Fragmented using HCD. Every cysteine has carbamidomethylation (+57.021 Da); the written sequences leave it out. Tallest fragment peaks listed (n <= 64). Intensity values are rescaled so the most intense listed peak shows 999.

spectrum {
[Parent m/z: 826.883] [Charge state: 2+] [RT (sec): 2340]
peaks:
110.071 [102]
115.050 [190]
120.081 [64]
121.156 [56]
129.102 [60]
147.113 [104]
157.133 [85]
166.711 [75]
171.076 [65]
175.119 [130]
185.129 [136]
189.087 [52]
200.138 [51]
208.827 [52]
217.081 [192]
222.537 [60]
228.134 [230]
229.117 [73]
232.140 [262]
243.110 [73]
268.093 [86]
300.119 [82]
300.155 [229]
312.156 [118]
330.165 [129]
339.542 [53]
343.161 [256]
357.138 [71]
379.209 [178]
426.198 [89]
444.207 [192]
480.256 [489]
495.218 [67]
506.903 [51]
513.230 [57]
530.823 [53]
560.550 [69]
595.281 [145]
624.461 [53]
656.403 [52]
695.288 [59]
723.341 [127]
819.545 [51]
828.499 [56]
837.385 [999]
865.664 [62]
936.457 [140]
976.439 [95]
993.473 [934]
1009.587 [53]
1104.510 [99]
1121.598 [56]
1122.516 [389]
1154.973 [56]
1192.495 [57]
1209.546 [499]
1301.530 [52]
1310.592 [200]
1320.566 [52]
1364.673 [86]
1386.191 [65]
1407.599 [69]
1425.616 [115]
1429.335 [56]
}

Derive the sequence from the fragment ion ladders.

The precursor appears at m/z 826.883 with charge 2+; its neutral mass is 1651.751 Da.

We read the y series from the C-terminus, starting from water plus a proton (19.018):
y1 175.119: +156.101 = R
y2 232.140: +57.021 = G
y3 379.209: +147.069 = F
y4 480.256: +101.047 = T
y5 595.281: +115.025 = D
y6 723.341: +128.060 = Q
y7 837.385: +114.044 = N
y8 936.457: +99.072 = V
y9 993.473: +57.016 = G
y10 1122.516: +129.043 = E
y11 1209.546: +87.030 = S
y12 1310.592: +101.046 = T
y13 1425.616: +115.024 = D
Subtracting the last y ion from MH+: 227.14 = tentatively A + R, or L/I + N, or Q + V, order unknown

b series, N-terminal end first, starting from the mass of a proton (1.007):
b(n) 115.050: +114.043 = a mass that would fit N, or G + G
b(n) 228.134: +113.084 = L/I
b(n) 343.161: +115.027 = D
b(n) 444.207: +101.046 = T

From these steps alone: [114.043]LDTSEGVNQDTFGR. L is written for L/I.

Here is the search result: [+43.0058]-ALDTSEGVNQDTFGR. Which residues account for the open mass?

114.043: [+43.0058]-A, 114.043 by calculation
Peptide mass: 1651.744 Da (calculated).

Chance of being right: 99%
Assignments: 837.385: y(7), 993.473: y(9), 1209.546: y(11), 480.256: y(4), 1122.516: y(10), 232.140: y(2), 343.161: b(3), 228.134: b(2), 1310.592: y(12), 444.207: b(4), 217.081: int DT, 115.050: b(1), 379.209: y(3), 595.281: y(5), 936.457: y(8), 175.119: y(1), 330.165: int LDT, 723.341: y(6), 312.156: int LDT-H2O, 1425.616: y(13), 1104.510: y(10)-H2O, 976.439: y(9)-NH3, 426.198: b(4)-H2O, 229.117: int LD, 243.110: int NQ, 171.076: int TS-H2O, 120.081: F immonium, 513.230: b(5)-H2O, 189.087: int TS, 200.138: a(2)